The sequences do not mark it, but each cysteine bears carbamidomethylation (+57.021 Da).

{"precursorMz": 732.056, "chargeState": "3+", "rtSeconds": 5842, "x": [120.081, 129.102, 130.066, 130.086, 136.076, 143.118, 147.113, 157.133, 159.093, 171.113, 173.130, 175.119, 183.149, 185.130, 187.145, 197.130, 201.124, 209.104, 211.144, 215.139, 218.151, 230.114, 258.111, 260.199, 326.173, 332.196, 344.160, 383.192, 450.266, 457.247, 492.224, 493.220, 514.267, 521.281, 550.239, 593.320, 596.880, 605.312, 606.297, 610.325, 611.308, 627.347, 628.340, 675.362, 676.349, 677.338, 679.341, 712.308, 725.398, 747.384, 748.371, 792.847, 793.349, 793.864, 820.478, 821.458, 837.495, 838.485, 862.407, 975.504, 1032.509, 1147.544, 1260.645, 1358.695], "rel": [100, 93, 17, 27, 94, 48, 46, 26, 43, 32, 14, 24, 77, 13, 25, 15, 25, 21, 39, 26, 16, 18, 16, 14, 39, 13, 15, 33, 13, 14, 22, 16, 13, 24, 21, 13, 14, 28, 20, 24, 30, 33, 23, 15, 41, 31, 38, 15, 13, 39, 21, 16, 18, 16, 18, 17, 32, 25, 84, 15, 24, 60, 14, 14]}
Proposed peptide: AVTQNLPLPLDGIDAALCNAK (99%)
Molecular formula: C95H160N26O31S
Monoisotopic mass: 2193.1464 Da
Share of listed intensity explained: 49%
Precursor neutral mass: 2193.146 Da
Residues the ladder does not order: A1-V2, T3-N5, P7-L8
Peaks accounted for:
129.102: y1-H2O
130.086: y1-NH3
143.118: a2
147.113: y1
171.113: b2
201.124: y2-NH3
218.151: y2
258.111: int(DAA)
326.173: int(PLD)
332.196: y3
344.160: int(TQN)
383.192: b4-NH3
492.224: y4
514.267: b5
605.312: y5
610.325: b6-NH3
611.308: int(PLDGID)
627.347: b6
676.349: y6
679.341: y13(2+)
747.384: y7
837.495: b8
862.407: y8
975.504: y9
1032.509: y10
1147.544: y11
1260.645: y12

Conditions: The sample was sourced from Dicentrarchus labrax. Recorded for this sample: material: blood serum. Enzyme: trypsin. The instrument in this experiment was Orbitrap Exploris 480.